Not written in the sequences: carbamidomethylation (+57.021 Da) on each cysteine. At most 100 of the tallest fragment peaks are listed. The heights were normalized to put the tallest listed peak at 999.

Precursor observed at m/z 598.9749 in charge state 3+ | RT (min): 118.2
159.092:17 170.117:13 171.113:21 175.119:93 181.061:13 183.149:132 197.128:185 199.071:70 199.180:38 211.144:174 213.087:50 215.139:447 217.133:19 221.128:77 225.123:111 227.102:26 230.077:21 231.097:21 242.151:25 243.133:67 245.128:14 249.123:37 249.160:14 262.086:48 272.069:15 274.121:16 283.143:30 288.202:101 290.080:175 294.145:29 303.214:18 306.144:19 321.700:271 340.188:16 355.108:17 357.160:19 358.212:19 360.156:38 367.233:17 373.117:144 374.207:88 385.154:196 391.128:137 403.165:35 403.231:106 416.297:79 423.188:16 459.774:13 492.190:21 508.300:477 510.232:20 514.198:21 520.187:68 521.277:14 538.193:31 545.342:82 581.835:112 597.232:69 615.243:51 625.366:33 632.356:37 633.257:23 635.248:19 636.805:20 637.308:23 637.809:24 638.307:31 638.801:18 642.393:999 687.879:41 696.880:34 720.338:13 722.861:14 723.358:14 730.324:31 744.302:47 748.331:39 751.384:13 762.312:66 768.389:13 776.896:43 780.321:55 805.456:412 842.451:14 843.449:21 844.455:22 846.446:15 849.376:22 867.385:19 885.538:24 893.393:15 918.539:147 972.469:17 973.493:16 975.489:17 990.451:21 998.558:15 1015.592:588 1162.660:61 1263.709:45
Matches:
- ELCETFPLYPELKR [0.99]
Modifications: only the fixed ones | Calculated monoisotopic mass: 1793.9022 Da | Error: +0.4 ppm | Explained intensity: 81% | Cleavages seen: 12 of 13 | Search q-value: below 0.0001
Labelled peaks: {"175.119": "y_1", "183.149": "PL-CO internal", "211.144": "PL internal", "213.087": "ET-H2O internal", "215.139": "a_2", "217.133": "FP-CO internal", "221.128": "TF-CO internal", "225.123": "b_2-H2O", "227.102": "PE internal", "231.097": "ET internal", "243.133": "b_2", "245.128": "FP internal", "249.123": "TF internal", "262.086": "CE-CO internal", "272.069": "CE-H2O internal", "274.121": "LC internal", "290.080": "CE internal", "303.214": "y_2", "321.700": "y_5++", "340.188": "PEL internal", "358.212": "FPL internal", "373.117": "CET-H2O internal", "374.207": "PLY internal", "385.154": "b_3-H2O", "391.128": "CET internal", "403.165": "b_3", "403.231": "y_6++", "416.297": "y_3", "459.774": "y_7++", "508.300": "y_8++", "514.198": "b_4-H2O", "521.277": "FPLY internal", "538.193": "CETF internal", "545.342": "y_4", "581.835": "y_9++", "615.243": "b_5-H2O", "625.366": "y_5-NH3", "632.356": "y_10++", "633.257": "b_5", "642.393": "y_5", "687.879": "y_11-H2O++", "696.880": "y_11++", "762.312": "b_6-H2O", "776.896": "y_12++", "780.321": "b_6", "805.456": "y_6", "918.539": "y_7", "990.451": "b_8", "998.558": "y_8-NH3", "1015.592": "y_8", "1162.660": "y_9", "1263.709": "y_10"}

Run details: The analysed material came from Aquifex aeolicus. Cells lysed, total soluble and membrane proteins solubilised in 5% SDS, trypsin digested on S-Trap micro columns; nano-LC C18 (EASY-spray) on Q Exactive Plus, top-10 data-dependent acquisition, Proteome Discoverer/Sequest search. Proteolysis was carried out with trypsin. Fragmented using HCD.